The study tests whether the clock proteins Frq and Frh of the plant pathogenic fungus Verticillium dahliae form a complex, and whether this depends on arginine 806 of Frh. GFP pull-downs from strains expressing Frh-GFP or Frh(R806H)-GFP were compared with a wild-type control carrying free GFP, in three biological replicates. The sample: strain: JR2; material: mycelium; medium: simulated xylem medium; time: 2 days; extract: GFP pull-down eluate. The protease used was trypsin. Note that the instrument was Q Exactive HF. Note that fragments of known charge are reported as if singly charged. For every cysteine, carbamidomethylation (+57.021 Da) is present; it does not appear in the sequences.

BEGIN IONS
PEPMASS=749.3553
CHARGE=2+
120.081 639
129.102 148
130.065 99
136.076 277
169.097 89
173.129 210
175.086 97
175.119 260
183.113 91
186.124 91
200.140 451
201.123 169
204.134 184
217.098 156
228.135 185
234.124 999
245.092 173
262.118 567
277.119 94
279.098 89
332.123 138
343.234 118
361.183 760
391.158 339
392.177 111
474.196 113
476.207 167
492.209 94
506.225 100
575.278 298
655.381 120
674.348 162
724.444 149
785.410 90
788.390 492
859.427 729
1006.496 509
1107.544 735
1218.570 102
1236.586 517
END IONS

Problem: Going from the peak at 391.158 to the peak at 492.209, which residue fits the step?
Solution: Observed difference: 101.051. Matching residue: threonine (T). Residue mass: 101.048.

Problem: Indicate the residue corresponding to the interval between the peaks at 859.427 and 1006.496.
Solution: The difference is 147.069, which corresponds to phenylalanine (F), residue mass 147.068.

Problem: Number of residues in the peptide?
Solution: Length: 13 residues.

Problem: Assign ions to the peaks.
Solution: y1 (175.12) | y3 (361.18) | y4 (476.21) | y5 (575.28) | y6 (674.35) | y7 (788.39) | y8 (859.43) | y9 (1006.50) | y10 (1107.54) | y11 (1236.59) | b2 (262.12) | b3 (391.16) | b4 (492.21) | y11-H2O (1218.57) | b2-NH3 (245.09) | b4-H2O (474.20) | a2 (234.12) | FE internal (277.12) | immonium F (120.08)

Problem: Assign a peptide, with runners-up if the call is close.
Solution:
1. NFETFANVVDGER | 99%

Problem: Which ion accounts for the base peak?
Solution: Peak m/z 234.124 -> a2: the first 2 residues (NF), charge 1+, minus CO.

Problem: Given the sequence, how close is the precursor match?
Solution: Calculated m/z: 749.3521; error: +4.3 ppm.

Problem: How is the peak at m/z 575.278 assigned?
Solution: Assignment for m/z 575.278: y5, i.e. the last 5 residues (VDGER), charge 1+.